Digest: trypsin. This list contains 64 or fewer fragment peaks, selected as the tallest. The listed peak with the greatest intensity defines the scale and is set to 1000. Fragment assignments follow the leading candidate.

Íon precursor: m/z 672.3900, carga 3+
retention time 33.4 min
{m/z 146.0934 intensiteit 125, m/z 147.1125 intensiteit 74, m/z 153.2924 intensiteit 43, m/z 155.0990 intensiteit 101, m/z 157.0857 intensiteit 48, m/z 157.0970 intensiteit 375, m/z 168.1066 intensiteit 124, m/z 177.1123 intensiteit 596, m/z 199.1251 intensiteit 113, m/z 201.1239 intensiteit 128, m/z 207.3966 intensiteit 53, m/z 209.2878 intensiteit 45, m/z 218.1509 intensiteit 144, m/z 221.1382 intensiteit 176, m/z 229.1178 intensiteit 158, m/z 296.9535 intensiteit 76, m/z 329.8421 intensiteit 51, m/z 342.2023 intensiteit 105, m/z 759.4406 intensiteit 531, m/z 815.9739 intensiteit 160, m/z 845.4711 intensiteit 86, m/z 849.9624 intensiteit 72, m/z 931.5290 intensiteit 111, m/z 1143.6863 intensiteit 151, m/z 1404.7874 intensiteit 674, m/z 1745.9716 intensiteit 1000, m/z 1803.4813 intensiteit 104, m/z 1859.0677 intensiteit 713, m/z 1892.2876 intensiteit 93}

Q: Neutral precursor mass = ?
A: Subtract 1.00728 from the m/z and multiply the result by 3: 2014.148 Da.

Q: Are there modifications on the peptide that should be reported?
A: No modification to report.

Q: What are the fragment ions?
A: y1 +K at 147.1125, y2 +A at 218.1509, y8 at 845.4711, y11 +GLK at 1143.6863, y13 +NF at 1404.7874, y14^2 +L at 759.4406, y15^2 +L at 815.9739, y16 +D at 1745.9716, y17 +L at 1859.0677, b2 +GV at 157.0970, y2-17 at 201.1239, int LD at 229.1178, int LDL at 342.2023

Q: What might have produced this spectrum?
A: GVLDLLNFGLKNELASLAK
Assignment confidence: 0.99

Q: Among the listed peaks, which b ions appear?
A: b2.

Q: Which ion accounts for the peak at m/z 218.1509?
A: m/z 218.1509 is due to y2, that is, the last 2 residues (AK), charge 1+.

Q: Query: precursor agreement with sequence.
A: Taking 672.3894 as the calculated m/z, the error equals +0.9 ppm.

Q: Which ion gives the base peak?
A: m/z 1745.9716 is labelled y16, which refers to the last 16 residues (DLLNFGLKNELASLAK), charge 1+.